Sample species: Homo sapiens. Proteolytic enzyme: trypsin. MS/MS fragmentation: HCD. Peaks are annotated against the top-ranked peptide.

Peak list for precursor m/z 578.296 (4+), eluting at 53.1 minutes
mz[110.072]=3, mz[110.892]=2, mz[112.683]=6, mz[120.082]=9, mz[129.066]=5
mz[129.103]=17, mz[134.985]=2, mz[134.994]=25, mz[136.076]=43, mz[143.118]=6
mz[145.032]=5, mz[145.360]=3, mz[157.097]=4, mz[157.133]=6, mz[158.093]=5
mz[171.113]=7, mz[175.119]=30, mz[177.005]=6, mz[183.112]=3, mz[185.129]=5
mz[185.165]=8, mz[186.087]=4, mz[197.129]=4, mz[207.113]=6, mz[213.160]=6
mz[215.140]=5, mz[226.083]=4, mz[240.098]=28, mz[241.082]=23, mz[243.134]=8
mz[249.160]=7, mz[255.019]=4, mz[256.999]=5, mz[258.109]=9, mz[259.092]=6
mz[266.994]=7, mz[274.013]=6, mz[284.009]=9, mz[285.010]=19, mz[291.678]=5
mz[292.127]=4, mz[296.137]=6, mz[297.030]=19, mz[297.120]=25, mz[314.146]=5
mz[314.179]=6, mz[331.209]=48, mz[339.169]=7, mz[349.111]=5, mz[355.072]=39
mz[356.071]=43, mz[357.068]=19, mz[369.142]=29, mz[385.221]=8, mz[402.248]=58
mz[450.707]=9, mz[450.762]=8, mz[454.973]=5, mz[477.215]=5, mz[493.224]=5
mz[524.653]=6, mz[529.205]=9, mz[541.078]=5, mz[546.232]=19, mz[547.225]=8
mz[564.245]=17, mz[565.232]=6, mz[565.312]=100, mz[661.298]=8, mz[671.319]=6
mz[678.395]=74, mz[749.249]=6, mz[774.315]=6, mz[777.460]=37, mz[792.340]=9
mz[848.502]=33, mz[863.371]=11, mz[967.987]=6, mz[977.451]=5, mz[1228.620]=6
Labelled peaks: 129.066 int AG | 129.103 int GV-CO | 136.076 Y immonium | 143.118 int VA-CO | 157.097 int GV | 157.133 int AI-CO | 158.093 a2 | 171.113 int VA | 175.119 y1 | 185.129 int AI | 185.165 int VI-CO | 186.087 b2 | 213.160 int VI | 215.140 int IE-CO | 240.098 int EQ-H2O | 241.082 int EE-H2O | 243.134 int IE | 258.109 int EQ | 259.092 int EE | 296.137 b3-H2O | 297.120 b3-NH3 | 314.146 b3 | 314.179 y3-NH3 | 331.209 y3 | 385.221 y4-NH3 | 402.248 y4 | 477.215 b4 | 546.232 b5-H2O | 547.225 b5-NH3 | 564.245 b5 | 565.312 y5 | 661.298 b6 | 678.395 y6 | 774.315 b7-H2O | 777.460 y7 | 792.340 b7 | 848.502 y8 | 863.371 b8
Peptide: QGQYSPMAIEEQVAVIYAGVR with an M+1 precursor
Match confidence: 90%
Modified residues: none
Theoretical neutral mass: 2308.1522 Da
Matched intensity: 65%
Backbone bonds with an ion: 14 of 20
Protein match: ATP synthase F(1) complex subunit alpha, mitochondrial (ATP5F1A, P25705)
Observed mass: 2309.155 Da (M+1 peak)
Residues whose order the peaks leave open: Q1-G2, I9-V13, G19-V20